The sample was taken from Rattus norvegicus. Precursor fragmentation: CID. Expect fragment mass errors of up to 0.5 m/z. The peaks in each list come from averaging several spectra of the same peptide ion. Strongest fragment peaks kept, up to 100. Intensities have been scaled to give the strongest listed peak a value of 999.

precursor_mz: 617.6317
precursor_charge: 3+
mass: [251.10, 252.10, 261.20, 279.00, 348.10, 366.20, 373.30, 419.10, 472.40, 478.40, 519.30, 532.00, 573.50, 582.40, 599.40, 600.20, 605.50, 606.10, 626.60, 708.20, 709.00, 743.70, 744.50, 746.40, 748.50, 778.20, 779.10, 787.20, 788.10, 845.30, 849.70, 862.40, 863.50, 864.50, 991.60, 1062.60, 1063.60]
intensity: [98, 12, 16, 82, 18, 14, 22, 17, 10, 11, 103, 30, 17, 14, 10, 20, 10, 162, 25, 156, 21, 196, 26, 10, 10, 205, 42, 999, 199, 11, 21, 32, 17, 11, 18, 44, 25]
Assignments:
787.20 y13++
778.20 y13-H2O++ or y13-NH3++
743.70 y12++
708.20 y11++
519.30 y13-H2O+++ or y13-NH3+++
251.10 a2
279.00 b2
626.60 y10++
600.20 b5
Suggested sequence: DYSAYYQTIEDLKNK
Posterior probability: 99%
Also possible: nothing close
Formula: C83H123N19O29 | Calculated mass: 1849.8734 Da | Backbone bonds with an ion: 4 of 14 | Protein: Keratin, type I cytoskeletal 17 (Krt17, Q6IFU8) | Location: 130-144 | Species: Rattus norvegicus | Residues the ladder does not order: D1-Y2, Y6-K15